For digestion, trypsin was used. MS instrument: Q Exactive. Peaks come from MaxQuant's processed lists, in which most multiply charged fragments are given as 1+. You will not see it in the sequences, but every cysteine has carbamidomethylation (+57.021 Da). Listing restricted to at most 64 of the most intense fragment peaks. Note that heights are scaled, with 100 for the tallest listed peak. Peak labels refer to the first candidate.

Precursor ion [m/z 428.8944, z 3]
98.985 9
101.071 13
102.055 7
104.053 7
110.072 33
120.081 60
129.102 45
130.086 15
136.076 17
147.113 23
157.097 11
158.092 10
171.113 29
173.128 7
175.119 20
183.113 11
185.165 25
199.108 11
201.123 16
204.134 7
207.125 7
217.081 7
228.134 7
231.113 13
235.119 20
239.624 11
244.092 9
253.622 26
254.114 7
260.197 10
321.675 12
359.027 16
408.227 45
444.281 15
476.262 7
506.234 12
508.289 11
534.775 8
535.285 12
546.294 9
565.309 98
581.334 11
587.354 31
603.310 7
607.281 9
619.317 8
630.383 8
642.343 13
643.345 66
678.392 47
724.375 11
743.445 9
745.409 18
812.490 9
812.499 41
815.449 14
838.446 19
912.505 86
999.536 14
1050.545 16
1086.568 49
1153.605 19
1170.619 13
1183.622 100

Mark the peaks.
* 110.07 = imm. H
* 120.08 = imm. F
* 129.10 = int(GV-CO)
* 157.10 = int(GV)
* 158.09 = y1-NH3
* 171.11 = a2
* 175.12 = y1
* 199.11 = b2
* 207.13 = int(PH-CO)
* 235.12 = int(PH)
* 408.23 = y7++
* 506.23 = int(PSSPH)
* 508.29 = y4
* 565.31 = y5
* 607.28 = b6
* 619.32 = int(PSSPHL)
* 678.39 = y6
* 815.45 = y7
* 912.51 = y8
* 999.54 = y9
* 1086.57 = y10
* 1183.62 = y11

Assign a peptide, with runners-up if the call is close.
TPSSPHLGVFSR (0.99)